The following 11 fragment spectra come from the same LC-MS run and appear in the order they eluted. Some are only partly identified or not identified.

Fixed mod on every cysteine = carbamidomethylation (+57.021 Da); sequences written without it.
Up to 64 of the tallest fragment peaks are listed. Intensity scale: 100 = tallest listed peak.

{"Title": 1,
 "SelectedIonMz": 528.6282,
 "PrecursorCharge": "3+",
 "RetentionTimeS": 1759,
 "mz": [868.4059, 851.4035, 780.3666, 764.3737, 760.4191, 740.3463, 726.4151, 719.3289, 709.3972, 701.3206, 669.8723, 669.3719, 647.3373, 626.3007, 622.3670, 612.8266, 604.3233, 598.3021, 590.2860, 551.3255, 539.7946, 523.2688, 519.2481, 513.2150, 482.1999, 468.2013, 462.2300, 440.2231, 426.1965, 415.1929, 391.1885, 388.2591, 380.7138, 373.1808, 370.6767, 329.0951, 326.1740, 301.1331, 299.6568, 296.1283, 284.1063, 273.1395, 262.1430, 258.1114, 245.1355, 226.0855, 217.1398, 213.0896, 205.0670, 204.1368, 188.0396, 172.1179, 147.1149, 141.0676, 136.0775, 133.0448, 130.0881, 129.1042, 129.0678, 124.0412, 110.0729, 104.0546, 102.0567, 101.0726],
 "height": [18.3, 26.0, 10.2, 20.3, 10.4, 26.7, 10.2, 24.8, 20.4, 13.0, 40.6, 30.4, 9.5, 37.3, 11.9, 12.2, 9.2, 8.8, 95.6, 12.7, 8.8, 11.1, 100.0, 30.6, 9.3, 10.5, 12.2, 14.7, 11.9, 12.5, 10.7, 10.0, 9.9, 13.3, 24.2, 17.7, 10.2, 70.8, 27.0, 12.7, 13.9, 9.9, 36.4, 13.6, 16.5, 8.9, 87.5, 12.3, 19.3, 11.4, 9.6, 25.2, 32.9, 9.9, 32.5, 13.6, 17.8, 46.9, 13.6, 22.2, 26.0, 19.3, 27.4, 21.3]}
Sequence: unidentified
Observed mass: 1582.863 Da

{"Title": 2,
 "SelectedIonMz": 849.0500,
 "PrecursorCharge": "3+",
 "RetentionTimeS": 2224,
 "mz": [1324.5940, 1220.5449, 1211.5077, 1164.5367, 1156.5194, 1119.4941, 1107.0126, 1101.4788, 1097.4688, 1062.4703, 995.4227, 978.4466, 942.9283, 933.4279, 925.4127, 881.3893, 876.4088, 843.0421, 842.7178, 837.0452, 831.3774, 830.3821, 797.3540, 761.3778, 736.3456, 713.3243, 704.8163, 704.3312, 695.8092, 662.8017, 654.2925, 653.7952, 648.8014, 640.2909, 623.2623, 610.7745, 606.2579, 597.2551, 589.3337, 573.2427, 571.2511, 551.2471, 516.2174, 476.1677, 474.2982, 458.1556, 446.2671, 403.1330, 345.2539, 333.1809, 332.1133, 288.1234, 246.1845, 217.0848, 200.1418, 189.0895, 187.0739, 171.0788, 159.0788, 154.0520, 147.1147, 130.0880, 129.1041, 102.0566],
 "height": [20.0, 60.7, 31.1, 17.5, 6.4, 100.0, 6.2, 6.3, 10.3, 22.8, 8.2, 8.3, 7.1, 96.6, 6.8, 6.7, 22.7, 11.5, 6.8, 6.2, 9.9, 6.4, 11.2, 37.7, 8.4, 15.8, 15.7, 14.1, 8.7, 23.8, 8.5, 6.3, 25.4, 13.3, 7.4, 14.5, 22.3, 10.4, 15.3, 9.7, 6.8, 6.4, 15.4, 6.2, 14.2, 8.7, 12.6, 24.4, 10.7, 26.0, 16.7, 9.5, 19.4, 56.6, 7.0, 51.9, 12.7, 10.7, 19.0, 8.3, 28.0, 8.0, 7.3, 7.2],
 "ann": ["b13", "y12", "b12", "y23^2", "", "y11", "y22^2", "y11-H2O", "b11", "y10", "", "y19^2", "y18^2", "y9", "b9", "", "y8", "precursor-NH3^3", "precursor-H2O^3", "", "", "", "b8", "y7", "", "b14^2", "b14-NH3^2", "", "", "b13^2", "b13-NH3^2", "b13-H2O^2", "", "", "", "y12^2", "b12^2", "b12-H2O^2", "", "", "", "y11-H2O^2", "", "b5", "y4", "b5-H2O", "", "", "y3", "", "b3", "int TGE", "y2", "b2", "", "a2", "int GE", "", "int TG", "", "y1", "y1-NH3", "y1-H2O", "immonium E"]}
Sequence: SEDGSIAHQGDNLTGEGDGDDEVVK at M+1
Match probability: 0.99
Not ruled out: none close
Theoretical neutral mass: 2543.0896 Da; Intensity explained: 77%; Organism: Carnobacterium maltaromaticum; Observed mass: 2544.128 Da (M+1 peak)

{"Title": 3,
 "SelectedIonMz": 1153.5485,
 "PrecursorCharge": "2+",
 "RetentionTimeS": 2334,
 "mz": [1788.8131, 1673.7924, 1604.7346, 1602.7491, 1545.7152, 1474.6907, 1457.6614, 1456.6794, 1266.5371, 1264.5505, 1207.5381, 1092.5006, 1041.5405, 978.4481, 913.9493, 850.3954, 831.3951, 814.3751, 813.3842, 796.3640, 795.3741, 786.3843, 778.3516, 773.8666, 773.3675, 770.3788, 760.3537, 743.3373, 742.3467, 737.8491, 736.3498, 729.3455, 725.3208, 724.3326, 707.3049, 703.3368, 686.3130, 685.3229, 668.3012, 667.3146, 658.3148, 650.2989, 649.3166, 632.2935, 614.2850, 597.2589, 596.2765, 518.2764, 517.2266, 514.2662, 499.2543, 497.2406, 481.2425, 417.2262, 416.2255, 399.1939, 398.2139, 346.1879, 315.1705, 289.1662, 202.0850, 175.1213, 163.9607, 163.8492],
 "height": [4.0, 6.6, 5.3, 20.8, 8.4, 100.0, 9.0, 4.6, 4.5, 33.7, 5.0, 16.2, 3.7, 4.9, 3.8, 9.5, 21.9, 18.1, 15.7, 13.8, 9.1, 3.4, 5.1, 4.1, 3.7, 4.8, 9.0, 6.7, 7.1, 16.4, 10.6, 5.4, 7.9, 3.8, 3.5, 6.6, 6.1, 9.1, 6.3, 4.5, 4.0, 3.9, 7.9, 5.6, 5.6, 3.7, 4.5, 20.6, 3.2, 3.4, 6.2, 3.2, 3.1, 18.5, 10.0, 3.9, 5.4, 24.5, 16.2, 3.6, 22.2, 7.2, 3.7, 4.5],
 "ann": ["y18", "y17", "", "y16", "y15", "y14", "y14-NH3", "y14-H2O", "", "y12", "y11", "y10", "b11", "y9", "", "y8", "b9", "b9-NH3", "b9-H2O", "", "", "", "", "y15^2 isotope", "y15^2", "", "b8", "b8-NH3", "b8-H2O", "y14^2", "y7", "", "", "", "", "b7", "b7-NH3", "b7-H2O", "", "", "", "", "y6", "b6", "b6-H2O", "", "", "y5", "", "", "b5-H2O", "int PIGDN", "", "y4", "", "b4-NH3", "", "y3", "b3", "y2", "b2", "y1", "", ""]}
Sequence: SNLTTDAGAPIGDNQNSMTAGNR at M+1
Match probability: 0.99
Not ruled out: none close
Theoretical neutral mass: 2304.0401 Da; Intensity explained: 79%; Organism: Carnobacterium maltaromaticum; Observed mass: 2305.082 Da (M+1 peak)

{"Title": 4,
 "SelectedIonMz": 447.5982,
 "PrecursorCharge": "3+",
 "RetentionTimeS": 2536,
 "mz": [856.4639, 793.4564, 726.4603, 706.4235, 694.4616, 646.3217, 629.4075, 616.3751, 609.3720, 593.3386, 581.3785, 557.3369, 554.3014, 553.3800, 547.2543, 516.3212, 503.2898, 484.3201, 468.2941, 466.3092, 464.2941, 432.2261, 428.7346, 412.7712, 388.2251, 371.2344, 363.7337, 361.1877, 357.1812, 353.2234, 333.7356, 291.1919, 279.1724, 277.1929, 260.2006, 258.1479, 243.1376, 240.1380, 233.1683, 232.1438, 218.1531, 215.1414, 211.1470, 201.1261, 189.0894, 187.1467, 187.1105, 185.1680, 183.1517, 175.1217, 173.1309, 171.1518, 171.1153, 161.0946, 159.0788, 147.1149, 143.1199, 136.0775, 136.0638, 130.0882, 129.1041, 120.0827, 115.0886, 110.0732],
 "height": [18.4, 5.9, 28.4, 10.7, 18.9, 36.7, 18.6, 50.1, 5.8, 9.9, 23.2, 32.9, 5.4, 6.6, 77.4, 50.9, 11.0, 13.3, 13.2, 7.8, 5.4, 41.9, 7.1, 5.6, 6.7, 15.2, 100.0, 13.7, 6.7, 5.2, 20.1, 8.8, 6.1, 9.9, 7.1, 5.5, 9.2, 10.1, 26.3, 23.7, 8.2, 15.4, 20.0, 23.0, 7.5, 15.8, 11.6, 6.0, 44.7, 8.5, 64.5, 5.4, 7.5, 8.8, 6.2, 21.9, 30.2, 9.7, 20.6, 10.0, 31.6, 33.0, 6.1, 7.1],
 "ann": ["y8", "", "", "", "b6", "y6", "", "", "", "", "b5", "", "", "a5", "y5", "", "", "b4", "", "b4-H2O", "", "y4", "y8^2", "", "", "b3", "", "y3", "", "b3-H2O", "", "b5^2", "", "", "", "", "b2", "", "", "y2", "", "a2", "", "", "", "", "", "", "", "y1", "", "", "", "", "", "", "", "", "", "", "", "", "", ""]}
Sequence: IEKLPIVDAEGR at M+1
Match probability: 0.99
Not ruled out: none close
Theoretical neutral mass: 1338.7507 Da; Intensity explained: 29%; Organism: Carnobacterium maltaromaticum; Observed mass: 1339.773 Da (M+1 peak)

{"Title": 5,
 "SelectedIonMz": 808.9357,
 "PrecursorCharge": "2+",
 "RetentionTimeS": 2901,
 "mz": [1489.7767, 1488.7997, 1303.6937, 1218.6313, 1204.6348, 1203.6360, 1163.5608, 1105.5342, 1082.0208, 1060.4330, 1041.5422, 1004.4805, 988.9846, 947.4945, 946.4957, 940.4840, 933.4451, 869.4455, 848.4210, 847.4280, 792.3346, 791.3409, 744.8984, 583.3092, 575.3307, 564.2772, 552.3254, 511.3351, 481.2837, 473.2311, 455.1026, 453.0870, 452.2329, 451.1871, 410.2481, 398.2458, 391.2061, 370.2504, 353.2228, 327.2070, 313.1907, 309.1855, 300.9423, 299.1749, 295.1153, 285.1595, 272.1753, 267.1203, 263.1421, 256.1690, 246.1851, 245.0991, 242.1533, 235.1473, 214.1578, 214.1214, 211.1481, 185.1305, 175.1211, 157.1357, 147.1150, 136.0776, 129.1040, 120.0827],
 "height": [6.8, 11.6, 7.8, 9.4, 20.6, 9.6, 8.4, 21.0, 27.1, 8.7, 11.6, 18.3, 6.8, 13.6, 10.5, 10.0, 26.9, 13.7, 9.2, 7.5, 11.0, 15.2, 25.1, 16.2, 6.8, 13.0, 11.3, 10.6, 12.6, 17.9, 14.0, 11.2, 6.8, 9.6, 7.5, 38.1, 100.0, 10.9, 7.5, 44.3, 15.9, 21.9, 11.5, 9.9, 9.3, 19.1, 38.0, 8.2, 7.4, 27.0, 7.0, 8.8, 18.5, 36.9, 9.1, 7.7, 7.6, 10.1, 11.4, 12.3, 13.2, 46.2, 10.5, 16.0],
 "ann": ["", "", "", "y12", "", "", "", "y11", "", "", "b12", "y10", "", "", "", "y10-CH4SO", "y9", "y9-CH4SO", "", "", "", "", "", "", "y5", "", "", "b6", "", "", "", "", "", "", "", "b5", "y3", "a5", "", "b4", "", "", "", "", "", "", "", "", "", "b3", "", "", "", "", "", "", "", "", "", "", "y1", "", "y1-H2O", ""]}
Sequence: AAIAALTAGADDALPM(+15.99)K at M+1
Match probability: 0.99
Not ruled out: none close
Theoretical neutral mass: 1614.8287 Da; Intensity explained: 36%; Observed mass: 1615.857 Da (M+1 peak)

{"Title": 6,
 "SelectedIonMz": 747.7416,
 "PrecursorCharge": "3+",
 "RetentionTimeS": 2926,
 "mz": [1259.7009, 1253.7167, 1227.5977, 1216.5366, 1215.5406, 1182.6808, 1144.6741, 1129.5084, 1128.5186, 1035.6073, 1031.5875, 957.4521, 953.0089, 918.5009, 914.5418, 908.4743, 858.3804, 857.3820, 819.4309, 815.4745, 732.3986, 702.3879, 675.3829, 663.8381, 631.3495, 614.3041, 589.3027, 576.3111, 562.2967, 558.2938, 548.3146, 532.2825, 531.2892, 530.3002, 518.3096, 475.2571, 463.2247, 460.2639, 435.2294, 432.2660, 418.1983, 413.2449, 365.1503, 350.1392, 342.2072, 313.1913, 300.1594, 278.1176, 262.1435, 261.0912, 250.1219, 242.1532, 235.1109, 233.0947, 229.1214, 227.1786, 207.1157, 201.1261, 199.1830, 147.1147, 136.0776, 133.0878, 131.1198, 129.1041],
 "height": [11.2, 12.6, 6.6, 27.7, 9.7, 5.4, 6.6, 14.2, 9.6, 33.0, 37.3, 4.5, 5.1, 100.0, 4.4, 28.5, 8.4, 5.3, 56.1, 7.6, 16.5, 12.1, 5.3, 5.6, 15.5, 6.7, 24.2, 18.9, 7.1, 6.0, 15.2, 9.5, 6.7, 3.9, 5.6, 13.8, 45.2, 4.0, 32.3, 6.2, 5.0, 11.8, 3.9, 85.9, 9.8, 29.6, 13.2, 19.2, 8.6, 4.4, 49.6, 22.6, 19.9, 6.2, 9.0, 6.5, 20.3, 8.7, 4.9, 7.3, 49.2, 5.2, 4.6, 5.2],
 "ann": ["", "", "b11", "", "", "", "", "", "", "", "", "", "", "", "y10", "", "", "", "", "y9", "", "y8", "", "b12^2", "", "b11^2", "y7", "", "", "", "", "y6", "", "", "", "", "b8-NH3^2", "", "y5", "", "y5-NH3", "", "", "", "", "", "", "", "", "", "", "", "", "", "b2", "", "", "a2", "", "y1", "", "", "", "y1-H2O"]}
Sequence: DINEEVNKGEVVVIIGPSGSGK at M+1
Match probability: 0.90
Not ruled out: none close
Theoretical neutral mass: 2239.1696 Da; Intensity explained: 18%; Organism: Carnobacterium maltaromaticum; Observed mass: 2240.203 Da (M+1 peak)

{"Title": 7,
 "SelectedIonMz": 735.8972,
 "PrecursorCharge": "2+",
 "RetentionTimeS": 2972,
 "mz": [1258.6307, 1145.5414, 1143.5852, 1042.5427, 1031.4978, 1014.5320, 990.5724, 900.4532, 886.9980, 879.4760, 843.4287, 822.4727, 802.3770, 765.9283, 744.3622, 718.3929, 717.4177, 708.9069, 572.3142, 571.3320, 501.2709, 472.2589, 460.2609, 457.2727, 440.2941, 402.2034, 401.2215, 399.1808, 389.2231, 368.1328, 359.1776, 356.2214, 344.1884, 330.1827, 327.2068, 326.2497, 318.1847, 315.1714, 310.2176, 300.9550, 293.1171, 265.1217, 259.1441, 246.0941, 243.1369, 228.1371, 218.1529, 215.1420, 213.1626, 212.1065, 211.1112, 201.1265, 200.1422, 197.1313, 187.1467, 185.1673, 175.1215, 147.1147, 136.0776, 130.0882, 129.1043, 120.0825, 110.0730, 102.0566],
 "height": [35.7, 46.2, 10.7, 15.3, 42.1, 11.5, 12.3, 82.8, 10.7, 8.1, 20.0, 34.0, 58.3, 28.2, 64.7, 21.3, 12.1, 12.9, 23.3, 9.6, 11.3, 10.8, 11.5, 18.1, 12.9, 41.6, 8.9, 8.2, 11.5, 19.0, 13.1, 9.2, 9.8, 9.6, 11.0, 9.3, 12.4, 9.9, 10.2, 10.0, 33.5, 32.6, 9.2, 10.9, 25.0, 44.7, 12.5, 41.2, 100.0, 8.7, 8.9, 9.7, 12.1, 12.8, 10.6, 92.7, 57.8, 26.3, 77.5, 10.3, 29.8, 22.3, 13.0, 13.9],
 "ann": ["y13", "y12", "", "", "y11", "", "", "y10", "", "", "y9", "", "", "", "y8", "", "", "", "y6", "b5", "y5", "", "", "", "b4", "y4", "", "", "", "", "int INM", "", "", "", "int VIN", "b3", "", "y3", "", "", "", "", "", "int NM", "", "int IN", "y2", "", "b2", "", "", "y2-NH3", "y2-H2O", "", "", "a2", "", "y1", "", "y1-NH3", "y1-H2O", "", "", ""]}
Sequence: IVINMGVGDAVSN(-17.03)AK
Match probability: 0.75
Not ruled out: something else - 0.25
Observed mass: 1469.780 Da

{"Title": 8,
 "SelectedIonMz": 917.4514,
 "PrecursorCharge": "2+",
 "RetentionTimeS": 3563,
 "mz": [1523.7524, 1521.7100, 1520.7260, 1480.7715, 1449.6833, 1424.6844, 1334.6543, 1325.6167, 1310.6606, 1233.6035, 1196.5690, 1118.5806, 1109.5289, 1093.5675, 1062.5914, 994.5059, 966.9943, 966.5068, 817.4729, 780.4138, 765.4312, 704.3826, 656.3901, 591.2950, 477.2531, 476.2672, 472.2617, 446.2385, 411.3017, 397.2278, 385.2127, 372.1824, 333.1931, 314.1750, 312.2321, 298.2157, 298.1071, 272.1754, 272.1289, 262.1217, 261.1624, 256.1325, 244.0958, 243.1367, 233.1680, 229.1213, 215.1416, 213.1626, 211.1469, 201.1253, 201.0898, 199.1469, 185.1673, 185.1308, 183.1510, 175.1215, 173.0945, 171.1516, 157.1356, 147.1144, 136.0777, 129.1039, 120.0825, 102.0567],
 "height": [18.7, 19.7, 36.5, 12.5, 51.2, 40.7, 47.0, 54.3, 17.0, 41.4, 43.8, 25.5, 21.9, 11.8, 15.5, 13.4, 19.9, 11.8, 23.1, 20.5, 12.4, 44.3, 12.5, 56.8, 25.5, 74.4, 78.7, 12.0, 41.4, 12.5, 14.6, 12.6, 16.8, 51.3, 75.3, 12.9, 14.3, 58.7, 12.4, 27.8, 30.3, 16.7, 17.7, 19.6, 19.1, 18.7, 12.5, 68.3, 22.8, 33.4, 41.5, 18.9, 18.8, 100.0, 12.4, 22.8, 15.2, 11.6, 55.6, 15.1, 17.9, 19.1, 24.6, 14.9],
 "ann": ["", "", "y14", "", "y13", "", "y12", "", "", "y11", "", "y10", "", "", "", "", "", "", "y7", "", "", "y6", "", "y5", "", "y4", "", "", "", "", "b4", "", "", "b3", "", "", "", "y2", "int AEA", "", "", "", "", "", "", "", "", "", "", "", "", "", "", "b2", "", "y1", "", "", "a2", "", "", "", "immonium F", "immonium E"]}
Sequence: LAEADTDN(-17.03)GFLLDGFPR
Match probability: 0.70
Not ruled out: something else - 0.30
Observed mass: 1832.888 Da

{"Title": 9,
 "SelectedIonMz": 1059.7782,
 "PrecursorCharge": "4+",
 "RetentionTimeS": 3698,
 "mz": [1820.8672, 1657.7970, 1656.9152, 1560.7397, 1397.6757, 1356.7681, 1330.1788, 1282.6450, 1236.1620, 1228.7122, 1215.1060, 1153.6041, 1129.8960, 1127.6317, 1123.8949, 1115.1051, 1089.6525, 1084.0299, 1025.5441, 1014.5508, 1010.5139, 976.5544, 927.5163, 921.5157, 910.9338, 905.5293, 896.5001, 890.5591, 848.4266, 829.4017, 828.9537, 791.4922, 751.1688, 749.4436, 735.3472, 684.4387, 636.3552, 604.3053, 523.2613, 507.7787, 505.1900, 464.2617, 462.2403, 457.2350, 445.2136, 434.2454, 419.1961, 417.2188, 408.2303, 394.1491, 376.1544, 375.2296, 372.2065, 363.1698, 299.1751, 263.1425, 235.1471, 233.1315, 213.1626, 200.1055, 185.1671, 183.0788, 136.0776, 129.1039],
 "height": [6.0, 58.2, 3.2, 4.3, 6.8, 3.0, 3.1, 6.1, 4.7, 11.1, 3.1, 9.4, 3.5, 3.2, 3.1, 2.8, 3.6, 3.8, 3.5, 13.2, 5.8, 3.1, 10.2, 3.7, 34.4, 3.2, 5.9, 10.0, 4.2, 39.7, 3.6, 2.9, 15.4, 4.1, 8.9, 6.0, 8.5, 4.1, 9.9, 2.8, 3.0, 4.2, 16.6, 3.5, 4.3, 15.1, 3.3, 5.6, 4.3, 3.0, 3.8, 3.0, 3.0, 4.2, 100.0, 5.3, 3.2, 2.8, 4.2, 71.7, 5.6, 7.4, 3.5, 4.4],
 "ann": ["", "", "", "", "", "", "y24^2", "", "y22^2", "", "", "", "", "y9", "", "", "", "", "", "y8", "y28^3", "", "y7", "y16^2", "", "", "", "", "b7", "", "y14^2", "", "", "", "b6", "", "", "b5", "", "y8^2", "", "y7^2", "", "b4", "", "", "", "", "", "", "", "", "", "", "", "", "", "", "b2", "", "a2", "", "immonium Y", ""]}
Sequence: VIEDFMIQGGDPDGTGMGGESIWGKPFGVEISPELYHIR at M+2
Match probability: 0.90
Not ruled out: none close
Theoretical neutral mass: 4233.0187 Da; Intensity explained: 14%; Organism: Carnobacterium maltaromaticum; Observed mass: 4235.084 Da (M+2 peak)

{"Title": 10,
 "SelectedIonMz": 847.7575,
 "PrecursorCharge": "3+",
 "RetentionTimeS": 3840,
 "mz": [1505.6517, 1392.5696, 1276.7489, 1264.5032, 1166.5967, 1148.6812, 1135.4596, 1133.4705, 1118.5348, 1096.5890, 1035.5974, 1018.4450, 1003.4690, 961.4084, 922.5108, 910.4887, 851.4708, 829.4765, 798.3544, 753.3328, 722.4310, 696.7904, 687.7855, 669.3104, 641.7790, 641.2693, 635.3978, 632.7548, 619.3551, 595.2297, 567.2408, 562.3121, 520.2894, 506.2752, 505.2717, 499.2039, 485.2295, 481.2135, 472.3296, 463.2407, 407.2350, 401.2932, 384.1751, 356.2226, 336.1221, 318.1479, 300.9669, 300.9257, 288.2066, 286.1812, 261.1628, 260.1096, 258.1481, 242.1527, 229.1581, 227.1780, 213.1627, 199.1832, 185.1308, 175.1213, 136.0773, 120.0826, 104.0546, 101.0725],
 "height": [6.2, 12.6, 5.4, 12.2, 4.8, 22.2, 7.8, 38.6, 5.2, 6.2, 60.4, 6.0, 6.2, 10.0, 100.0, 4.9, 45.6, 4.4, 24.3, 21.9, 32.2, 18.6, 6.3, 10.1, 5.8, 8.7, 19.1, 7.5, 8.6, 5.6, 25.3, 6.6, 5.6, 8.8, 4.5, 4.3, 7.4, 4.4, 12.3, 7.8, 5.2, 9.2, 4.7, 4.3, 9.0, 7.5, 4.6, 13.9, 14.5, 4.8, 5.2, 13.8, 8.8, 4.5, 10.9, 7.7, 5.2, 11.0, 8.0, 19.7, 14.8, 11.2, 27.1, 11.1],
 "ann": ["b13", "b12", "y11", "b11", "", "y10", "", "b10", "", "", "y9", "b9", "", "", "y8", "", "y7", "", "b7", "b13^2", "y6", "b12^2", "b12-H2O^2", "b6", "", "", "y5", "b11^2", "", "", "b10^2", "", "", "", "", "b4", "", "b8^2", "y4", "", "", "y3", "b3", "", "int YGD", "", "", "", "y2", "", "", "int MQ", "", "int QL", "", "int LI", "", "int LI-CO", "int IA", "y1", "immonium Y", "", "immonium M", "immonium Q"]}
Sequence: M(+15.99)VHN(+0.98)GIEYGDMQLIAESYALLR at M+1
Match probability: 0.90
Not ruled out: none close
Theoretical neutral mass: 2539.2087 Da; Intensity explained: 76%; Organism: Carnobacterium maltaromaticum; Observed mass: 2540.251 Da (M+1 peak)

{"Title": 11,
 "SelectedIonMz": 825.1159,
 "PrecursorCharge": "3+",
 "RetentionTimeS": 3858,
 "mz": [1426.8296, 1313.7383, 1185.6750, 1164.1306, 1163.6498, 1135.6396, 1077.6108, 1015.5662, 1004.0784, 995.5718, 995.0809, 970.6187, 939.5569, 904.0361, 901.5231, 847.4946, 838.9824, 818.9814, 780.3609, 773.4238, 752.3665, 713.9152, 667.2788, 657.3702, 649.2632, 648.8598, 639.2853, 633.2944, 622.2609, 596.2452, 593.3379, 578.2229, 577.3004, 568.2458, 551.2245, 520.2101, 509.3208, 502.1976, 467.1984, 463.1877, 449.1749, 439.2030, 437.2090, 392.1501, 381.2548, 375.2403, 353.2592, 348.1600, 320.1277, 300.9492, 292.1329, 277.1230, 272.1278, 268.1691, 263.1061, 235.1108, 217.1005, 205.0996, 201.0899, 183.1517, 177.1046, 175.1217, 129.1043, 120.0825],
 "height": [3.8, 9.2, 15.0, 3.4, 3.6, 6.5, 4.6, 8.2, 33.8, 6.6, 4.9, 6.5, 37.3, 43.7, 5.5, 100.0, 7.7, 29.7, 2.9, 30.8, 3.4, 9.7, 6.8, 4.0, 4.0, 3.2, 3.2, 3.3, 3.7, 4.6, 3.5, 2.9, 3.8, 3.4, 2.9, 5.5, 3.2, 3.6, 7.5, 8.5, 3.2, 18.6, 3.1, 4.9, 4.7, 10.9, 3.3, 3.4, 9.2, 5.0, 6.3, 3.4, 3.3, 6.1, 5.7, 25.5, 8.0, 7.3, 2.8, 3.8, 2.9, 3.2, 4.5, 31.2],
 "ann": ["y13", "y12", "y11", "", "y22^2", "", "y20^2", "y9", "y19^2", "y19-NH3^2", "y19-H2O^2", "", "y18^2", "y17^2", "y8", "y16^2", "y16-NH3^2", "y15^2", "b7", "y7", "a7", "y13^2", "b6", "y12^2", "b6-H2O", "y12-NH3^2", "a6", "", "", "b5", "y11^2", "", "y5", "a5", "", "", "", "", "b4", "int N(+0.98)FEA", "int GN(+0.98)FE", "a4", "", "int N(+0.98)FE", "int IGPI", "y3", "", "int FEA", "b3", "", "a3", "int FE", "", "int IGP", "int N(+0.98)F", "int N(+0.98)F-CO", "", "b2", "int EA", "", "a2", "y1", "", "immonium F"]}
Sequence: FGN(+0.98)FEAIGPILQGLNKPVSDLSR
Match probability: 0.99
Not ruled out: none close
Theoretical neutral mass: 2472.3013 Da; Intensity explained: 89%; Observed mass: 2472.326 Da

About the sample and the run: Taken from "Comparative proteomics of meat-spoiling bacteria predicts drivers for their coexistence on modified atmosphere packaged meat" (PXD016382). Proteins were cut into peptides with trypsin. Note that the data were acquired on Q Exactive HF-X with HCD fragmentation.